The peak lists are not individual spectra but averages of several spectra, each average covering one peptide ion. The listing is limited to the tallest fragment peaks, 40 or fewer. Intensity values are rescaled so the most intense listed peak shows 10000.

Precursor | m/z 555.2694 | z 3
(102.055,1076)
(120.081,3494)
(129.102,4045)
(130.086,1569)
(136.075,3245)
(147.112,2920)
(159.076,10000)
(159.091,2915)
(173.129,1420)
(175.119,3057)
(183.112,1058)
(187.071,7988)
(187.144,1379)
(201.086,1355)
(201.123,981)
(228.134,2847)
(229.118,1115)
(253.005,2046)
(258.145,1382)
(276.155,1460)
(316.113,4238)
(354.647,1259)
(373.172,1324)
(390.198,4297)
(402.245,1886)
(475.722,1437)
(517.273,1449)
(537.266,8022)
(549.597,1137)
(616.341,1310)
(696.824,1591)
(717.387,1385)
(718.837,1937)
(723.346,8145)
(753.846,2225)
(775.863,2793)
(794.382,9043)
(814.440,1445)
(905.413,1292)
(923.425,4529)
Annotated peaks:
m/z 147.11: y1 +K
m/z 276.16: y2 +E
m/z 390.20: y3 +N
m/z 537.27: y4 +F
m/z 723.35: y5 +W
m/z 794.38: y6 +A
m/z 923.43: y7 +E
m/z 129.10: y1-H2O
m/z 130.09: y1-NH3
m/z 258.15: y2-H2O
m/z 373.17: y3-NH3
m/z 905.41: y7-H2O
m/z 549.60: precursor-NH3^3
m/z 159.08: internal DA-CO
m/z 187.07: internal DA
m/z 201.09: internal AE
m/z 316.11: internal DAE
m/z 102.06: E immonium
m/z 120.08: F immonium
m/z 159.09: W immonium
Top candidate: QNRRDAEAWFNEK
ID confidence: 99%
Molecular formula: C71H106N24O23
Theoretical neutral mass: 1662.7863 Da
Intensity explained: 69%
Stretches of unproven order: Q1-A6

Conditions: Taxonomy: Homo sapiens. The technique used to fragment the peptides was HCD.